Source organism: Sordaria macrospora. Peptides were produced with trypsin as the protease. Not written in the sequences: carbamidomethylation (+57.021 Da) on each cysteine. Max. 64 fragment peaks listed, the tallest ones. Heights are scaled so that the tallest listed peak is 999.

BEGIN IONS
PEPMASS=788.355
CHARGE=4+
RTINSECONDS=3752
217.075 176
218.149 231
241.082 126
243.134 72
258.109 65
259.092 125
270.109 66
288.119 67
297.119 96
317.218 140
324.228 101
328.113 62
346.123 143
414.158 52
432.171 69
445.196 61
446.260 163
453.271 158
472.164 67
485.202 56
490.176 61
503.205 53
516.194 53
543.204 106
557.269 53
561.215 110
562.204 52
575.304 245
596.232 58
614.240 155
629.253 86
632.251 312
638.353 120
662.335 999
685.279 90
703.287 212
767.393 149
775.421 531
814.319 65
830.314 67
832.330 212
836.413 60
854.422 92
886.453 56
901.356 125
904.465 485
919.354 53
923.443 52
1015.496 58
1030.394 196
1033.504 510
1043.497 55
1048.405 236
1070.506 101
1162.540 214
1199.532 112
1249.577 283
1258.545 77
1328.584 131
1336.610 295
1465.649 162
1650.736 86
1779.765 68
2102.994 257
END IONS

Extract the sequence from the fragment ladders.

Precursor m/z = 788.355, charge = 4+, neutral mass = 3149.391 Da.

y ions, from the C-terminus, starting at water plus a proton (19.018):
y2 218.149: +199.131 = perhaps A + K (order unknown)
y3 317.218: +99.069 = V
y4 446.260: +129.042 = E
y5 575.304: +129.044 = E
y6 662.335: +87.031 = S
y7 775.421: +113.086 = L/I
y8 904.465: +129.044 = E
y9 1033.504: +129.039 = E
y10 1162.540: +129.036 = E
y11 1249.577: +87.037 = S
y12 1336.610: +87.033 = S
y13 1465.649: +129.039 = E
y15 1650.736: +185.087 = perhaps A + N, or G + Q (order unknown)
y16 1779.765: +129.029 = E
y? 2102.994: +323.229 = an unresolved gap
Remaining mass between the last y ion and MH+: 1047.40 = an unresolved gap

b series, N-terminal residue first, counted from a proton (1.007):
b? 288.119: +287.112 = perhaps T + W (order unknown)
b? 490.176: +202.057 = perhaps D + S (order unknown)
b? 561.215: +71.039 = A
b? 632.251: +71.036 = A
b? 703.287: +71.036 = A
b? 832.330: +129.043 = E
b? 919.354: +87.024 = S
b? 1048.405: +129.051 = E
b? 1258.545: +210.140 = perhaps L/I + P (order unknown)

The complement of y 1779.765 lies 113.10 from b 1258.545: L/I

Combined: <gap 287.112><gap 202.057>AAAESE<gap 210.140>LE<gap 185.087>ESSEEELSEEV<gap 199.131>. These steps give only the mass of each gap. Leu and Ile weigh the same, so both are written L.

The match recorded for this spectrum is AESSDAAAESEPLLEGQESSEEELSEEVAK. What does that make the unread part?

The gap of 287.112 is AES, calculated 287.112.
The gap of 202.057 is SD, calculated 202.059.
The gap of 210.140 is PL, calculated 210.137.
The gap of 185.087 is GQ, calculated 185.080.
The gap of 199.131 is AK, calculated 199.132.
Its calculated mass is 3149.390 Da, and the precursor gives 3149.391.

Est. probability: 99%
Ion assignments:
mz,ion
662.34,y6
775.42,y7
1033.50,y9
904.47,y8
632.25,b7
1336.61,y12
1249.58,y11
2102.99,y19
575.30,y5
1048.41,b11
218.15,y2
1162.54,y10
703.29,b8
832.33,b9
1030.39,b11-H2O
446.26,y4
1465.65,y13
453.27,int EPLL
614.24,b7-H2O
346.12,int ESE
317.22,y3
241.08,int EE-H2O
259.09,int EE
901.36,b10-H2O
638.35,int PLLEGQ
561.22,b6
543.20,b6-H2O
324.23,int PLL
685.28,b8-H2O
1650.74,y15
1258.55,b13
243.13,int LE
432.17,int QESS
1779.77,y16
288.12,b3
472.16,b5-H2O
270.11,b3-H2O
814.32,b9-H2O
258.11,int QE
328.11,int ESE-H2O
445.20,int SEEV
490.18,b5
1015.50,y9-H2O
886.45,y8-H2O
1043.50,y19-NH3²⁺
919.35,b10